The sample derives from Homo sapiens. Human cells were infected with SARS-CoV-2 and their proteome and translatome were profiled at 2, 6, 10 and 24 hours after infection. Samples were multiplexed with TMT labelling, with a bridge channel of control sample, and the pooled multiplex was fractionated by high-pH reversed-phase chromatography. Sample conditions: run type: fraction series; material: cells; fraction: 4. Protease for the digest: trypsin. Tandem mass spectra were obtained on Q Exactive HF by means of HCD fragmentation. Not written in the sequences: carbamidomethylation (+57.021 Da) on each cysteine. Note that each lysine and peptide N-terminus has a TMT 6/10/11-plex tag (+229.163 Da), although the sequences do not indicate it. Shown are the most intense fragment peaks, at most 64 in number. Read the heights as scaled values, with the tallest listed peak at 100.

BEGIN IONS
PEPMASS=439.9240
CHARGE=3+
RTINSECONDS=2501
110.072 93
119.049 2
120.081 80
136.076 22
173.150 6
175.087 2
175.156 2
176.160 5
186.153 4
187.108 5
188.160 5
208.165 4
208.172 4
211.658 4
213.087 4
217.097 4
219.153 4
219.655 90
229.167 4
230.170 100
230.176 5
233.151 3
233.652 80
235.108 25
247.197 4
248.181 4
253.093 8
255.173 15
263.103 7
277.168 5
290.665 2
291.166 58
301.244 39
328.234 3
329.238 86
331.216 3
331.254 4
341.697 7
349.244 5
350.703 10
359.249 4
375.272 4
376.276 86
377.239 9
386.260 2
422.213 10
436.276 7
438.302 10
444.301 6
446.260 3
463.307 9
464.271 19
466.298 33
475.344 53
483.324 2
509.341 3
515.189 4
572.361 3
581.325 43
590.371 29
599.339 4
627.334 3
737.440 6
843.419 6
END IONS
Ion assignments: 110.072: immonium H, 120.081: immonium F, 230.170: whole tag, 233.652: b2²⁺, 235.108: int. DF-CO, 253.093: int. HD, 263.103: int. DF, 291.166: b3²⁺, 301.244: a1, 329.238: b1, 359.249: y1-NH3, 376.276: y1, 422.213: b5²⁺, 438.302: a2, 466.298: b2, 475.344: y2, 515.189: int. HDFD, 572.361: y3-H2O, 581.325: b3, 590.371: y3, 737.440: y4, 843.419: b5
Matches:
1) VHDFDVK: 99%
Mods: only the fixed ones; Precursor error: +0.6 ppm; From protein: RNA polymerase-associated protein RTF1 homolog (RTF1, Q92541); Protein positions: 661-667; Species: Homo sapiens; Observed mass: 1316.750 Da; Residues the ladder does not order: none